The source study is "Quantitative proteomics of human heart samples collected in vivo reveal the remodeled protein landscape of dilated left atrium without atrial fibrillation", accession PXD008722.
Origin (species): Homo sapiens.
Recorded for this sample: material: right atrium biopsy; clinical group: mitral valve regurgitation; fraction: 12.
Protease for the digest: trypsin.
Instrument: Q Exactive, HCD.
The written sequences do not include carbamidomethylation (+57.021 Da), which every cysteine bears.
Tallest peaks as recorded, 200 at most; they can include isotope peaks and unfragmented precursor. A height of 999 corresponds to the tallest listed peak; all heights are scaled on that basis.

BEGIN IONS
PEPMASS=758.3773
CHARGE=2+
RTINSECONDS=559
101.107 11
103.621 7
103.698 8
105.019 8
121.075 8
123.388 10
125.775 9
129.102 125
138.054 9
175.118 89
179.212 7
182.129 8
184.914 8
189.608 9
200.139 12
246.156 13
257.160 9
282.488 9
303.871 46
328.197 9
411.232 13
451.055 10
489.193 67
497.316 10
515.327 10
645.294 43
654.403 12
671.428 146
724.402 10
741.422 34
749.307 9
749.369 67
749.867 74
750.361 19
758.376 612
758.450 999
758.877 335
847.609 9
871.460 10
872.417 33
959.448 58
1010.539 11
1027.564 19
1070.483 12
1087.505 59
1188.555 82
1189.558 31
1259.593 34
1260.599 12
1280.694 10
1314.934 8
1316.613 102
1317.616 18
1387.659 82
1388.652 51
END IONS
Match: KAGATQSNIRPGGGSD (very strong, 99%)
Error: -2.4 ppm | Explained intensity: 53% | Cleavages seen: 9 of 15 | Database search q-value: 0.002 | Source protein: Xin actin-binding repeat-containing protein 1 (XIRP1, Q702N8) | Position in protein: 1095-1110 | Organism: Homo sapiens | Neutral mass: 1514.740 Da | Specificity: one end was not made by the enzyme | Order taken from the database: N8-I9, P11-D16
Peak labels:
m/z 101.11: a_1
m/z 182.13: b_2-H2O
m/z 200.14: b_2
m/z 257.16: b_3
m/z 328.20: b_4
m/z 411.23: b_5-H2O
m/z 489.19: y_6
m/z 645.29: y_7
m/z 749.37: precursor-H2O^2
m/z 749.87: precursor-NH3^2
m/z 758.38: precursor^2
m/z 758.88: precursor^2 M+1
m/z 871.46: b_9
m/z 872.42: y_9
m/z 959.45: y_10
m/z 1010.54: b_10-NH3
m/z 1027.56: b_10
m/z 1070.48: y_11-NH3
m/z 1087.51: y_11
m/z 1188.56: y_12
m/z 1189.56: y_12 M+1
m/z 1259.59: y_13
m/z 1260.60: y_13 M+1
m/z 1316.61: y_14
m/z 1317.62: y_14 M+1
m/z 1387.66: y_15
m/z 1388.65: y_15 M+1